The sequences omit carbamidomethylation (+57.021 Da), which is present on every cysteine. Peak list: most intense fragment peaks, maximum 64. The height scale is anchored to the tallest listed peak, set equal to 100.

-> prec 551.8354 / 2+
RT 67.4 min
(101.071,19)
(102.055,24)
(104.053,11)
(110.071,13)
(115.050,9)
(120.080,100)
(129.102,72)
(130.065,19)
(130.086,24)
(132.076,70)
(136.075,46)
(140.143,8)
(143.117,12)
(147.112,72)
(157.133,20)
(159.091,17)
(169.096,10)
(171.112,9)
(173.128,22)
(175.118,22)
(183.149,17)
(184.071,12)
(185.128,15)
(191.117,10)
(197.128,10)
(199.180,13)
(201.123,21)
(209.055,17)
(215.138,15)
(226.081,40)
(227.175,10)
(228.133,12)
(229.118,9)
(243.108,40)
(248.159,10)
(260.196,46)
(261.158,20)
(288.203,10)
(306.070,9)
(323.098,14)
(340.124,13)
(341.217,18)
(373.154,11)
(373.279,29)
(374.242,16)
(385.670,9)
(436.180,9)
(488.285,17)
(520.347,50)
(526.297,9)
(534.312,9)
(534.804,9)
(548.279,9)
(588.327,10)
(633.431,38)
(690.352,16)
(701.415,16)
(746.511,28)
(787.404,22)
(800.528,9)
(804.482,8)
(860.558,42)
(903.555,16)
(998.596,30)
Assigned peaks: 147.112 y1, 260.196 y2, 373.279 y3, 520.347 y4, 633.431 y5, 746.511 y6, 860.558 y7, 243.108 b2, 129.102 y1-H2O, 130.086 y1-NH3, 226.081 b2-NH3, 340.124 b3-NH3, 341.217 int NLL, 374.242 int LLF, 488.285 int NLLF, 101.071 Imm-Q, 120.080 Imm-F
Best match: NQNLLFLLK
How sure: high, 99%
Mods: none
Formula: C52H87N13O13
Calculated mass: 1101.6546 Da
Error: +1.5 ppm
Cleavages seen: 7 of 8
Source protein: Ran-binding protein 9-like (LOC116296889, A0A6P8I837)
Position in protein: 304-312
Observed mass: 1101.656 Da
Order not shown by the fragments: N1-Q2

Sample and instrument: Derived from Actinia fragacea. Recorded for this sample: material: nematocysts; extract: SDT buffer protein extract, trypsin digest. Proteolytic enzyme: trypsin. The spectra were recorded on Q Exactive HF.